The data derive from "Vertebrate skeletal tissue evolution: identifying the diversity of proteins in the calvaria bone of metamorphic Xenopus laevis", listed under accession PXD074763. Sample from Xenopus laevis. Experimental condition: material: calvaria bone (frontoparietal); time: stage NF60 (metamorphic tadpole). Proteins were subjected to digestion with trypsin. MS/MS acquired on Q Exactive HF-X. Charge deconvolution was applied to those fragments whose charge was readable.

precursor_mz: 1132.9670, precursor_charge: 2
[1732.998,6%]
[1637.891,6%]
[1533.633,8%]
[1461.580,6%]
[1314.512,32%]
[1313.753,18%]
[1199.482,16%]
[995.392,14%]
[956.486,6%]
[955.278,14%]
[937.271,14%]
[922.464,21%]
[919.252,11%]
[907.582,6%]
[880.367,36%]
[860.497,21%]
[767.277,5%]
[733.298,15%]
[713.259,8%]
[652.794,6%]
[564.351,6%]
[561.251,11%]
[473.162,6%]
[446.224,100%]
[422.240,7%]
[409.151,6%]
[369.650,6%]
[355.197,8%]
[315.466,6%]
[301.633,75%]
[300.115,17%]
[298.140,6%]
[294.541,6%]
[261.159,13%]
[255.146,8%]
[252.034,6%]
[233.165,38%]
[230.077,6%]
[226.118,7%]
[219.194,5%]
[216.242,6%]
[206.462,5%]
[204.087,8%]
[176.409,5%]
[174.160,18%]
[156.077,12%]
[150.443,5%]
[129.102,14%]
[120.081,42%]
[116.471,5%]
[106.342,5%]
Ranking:
- FIGGDAGDAFDGFDFGDDPSDK [90%]
Molecular formula: C100H133N23O38; Monoisotopic mass: 2263.9182 Da; Error: +0.6 ppm; Share of listed intensity explained: 47%; Cleavages seen: 9 of 21; Cleavage: one end was not made by the enzyme
Assigned peaks:
120.081 → imm F
129.102 → y1-H2O
230.077 → internal-GGD
233.165 → a2
261.159 → b2
446.224 → y4
561.251 → y5
733.298 → y7
880.367 → y8
995.392 → y9
1199.482 → y11
1314.512 → y12
1461.580 → y13